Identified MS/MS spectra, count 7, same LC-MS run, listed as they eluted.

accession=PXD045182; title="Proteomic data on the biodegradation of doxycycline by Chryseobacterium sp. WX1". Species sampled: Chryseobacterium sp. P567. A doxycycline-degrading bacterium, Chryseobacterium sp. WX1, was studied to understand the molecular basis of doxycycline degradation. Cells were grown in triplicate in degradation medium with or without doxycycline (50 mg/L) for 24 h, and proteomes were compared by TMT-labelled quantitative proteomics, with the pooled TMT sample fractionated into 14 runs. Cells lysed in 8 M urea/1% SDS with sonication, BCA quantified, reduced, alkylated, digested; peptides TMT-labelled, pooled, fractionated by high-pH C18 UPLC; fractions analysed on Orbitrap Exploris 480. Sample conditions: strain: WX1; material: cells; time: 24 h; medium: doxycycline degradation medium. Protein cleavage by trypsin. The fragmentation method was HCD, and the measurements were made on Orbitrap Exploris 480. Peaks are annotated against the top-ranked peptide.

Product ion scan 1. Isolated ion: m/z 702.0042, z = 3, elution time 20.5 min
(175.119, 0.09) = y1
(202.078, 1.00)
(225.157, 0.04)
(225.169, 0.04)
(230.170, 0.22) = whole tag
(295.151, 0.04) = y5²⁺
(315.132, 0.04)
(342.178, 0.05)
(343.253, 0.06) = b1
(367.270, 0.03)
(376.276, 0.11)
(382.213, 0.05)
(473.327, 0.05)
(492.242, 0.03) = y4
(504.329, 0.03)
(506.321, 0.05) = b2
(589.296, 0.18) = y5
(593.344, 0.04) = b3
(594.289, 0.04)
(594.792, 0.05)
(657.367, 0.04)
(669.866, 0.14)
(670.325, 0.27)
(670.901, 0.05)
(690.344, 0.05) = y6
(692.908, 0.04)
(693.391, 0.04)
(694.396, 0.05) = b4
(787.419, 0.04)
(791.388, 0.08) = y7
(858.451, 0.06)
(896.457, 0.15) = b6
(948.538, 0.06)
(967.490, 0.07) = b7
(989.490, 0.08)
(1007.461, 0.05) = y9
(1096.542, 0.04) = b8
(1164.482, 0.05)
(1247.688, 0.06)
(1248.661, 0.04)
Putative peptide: [TMT6plex]-IYSTSDAESETTPSTER selected as M+1 [very strong, 99%]

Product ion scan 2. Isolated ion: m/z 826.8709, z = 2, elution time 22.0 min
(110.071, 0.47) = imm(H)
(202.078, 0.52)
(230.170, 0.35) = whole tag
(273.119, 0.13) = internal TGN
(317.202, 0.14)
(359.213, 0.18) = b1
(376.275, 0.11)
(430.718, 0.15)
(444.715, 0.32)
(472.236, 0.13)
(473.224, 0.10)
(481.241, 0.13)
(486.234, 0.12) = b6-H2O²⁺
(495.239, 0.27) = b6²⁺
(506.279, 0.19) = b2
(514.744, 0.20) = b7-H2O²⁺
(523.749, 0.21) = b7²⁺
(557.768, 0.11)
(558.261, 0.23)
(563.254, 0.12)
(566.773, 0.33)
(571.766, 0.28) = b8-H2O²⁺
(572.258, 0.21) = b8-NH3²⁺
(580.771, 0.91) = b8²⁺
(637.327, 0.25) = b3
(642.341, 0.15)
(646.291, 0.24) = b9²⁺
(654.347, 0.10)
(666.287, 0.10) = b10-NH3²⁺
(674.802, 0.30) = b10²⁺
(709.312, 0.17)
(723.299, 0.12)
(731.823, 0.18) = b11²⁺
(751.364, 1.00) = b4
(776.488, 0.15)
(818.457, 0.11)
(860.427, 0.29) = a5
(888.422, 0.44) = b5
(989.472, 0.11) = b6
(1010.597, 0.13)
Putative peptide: [TMT6plex]-EFMNHTGNMGNTA [very strong, 99%]

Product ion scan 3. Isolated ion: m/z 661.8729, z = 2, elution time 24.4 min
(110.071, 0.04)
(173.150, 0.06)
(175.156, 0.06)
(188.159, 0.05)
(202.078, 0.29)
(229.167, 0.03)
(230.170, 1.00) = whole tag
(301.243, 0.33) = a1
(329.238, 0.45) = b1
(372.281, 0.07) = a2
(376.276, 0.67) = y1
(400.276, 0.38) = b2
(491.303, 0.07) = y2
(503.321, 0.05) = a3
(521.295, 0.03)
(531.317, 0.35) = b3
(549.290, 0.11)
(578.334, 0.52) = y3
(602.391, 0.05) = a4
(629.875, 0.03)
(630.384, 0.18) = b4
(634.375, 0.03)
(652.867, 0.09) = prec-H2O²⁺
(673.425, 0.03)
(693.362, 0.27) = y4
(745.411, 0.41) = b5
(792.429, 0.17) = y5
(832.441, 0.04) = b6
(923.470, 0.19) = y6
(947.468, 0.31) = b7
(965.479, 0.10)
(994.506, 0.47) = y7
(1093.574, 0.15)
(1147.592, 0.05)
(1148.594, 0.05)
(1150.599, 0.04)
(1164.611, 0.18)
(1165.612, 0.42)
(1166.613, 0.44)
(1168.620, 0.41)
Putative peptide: [TMT6plex]-VAMVN[Deamidated]SDK[TMT6plex] [very strong, 99%]

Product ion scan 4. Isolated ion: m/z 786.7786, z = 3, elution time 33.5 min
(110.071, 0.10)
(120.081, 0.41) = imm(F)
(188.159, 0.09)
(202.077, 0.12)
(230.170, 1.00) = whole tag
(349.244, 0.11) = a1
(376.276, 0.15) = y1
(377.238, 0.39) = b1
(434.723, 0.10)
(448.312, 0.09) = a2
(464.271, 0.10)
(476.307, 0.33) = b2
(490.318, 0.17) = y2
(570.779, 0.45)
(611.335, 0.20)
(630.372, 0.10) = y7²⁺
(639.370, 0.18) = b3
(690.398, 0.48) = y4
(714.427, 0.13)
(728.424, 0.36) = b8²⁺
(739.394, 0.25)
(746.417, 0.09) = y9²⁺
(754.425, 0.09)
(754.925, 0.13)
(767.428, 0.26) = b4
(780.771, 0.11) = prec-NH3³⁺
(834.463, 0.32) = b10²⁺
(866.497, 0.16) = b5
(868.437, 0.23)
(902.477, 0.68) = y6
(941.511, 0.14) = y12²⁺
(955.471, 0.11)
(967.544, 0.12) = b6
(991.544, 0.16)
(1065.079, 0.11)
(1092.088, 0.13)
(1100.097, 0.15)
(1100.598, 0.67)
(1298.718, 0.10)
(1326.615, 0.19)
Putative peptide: [TMT6plex]-FVYQVTMK[TMT6plex]PDAENK[TMT6plex] selected as M+1 [very strong, 99%]

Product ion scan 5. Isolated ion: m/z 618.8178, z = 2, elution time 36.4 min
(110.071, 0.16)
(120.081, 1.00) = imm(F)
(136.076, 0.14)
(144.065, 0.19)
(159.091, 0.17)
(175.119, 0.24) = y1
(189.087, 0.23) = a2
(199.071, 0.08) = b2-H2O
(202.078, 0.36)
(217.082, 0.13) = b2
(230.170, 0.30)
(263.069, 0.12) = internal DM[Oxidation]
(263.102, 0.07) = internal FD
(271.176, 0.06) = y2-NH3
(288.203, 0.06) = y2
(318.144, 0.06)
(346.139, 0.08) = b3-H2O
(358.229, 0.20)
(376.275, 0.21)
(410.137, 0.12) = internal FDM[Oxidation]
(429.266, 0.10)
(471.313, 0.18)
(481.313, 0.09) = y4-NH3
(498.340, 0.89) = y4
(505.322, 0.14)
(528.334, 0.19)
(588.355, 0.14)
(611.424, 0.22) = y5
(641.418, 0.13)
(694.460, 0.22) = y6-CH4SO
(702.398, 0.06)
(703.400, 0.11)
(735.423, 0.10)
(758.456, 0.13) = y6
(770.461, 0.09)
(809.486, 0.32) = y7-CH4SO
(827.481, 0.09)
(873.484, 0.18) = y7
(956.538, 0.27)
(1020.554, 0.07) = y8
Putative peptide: DTFDM[Oxidation]IPILR [very strong, 99%]

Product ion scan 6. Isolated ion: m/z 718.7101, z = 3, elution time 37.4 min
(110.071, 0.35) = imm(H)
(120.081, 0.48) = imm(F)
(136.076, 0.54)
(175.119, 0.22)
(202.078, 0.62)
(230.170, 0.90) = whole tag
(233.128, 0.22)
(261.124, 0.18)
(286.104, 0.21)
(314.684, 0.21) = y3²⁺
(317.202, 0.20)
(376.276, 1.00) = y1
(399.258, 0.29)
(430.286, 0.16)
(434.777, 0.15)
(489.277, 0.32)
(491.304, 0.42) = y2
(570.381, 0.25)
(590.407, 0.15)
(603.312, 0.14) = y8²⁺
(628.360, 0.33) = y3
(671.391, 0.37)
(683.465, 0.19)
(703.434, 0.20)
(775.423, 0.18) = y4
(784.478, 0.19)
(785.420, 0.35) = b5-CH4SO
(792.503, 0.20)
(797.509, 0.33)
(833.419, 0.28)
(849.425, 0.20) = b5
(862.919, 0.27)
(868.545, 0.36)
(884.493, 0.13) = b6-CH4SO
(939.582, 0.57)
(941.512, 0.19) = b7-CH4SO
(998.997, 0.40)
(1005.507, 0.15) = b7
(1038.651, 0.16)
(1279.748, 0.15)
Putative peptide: [TMT6plex]-M[Oxidation]ETIEVGPFEFHDK[TMT6plex] selected as M+1 [strong, 90%]

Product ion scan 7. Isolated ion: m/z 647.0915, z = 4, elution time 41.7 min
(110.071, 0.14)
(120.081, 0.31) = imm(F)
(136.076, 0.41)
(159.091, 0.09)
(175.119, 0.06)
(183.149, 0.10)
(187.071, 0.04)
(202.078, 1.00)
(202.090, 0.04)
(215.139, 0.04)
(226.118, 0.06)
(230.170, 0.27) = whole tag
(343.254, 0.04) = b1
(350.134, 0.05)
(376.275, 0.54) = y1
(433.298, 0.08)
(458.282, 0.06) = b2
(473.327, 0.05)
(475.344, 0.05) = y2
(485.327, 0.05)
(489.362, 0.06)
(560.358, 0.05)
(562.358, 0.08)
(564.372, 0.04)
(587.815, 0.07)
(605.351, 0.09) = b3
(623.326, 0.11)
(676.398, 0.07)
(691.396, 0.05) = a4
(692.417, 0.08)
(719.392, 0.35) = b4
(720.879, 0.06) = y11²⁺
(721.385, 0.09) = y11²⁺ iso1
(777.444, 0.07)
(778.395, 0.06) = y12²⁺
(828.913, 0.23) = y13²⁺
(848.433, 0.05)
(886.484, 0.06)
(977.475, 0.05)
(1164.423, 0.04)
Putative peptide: [TMT6plex]-LDFNPITDTLTNEAGEQVK[TMT6plex], carrying a sodium ion in place of a proton (+21.982 Da) at an undetermined site [strong, 90%]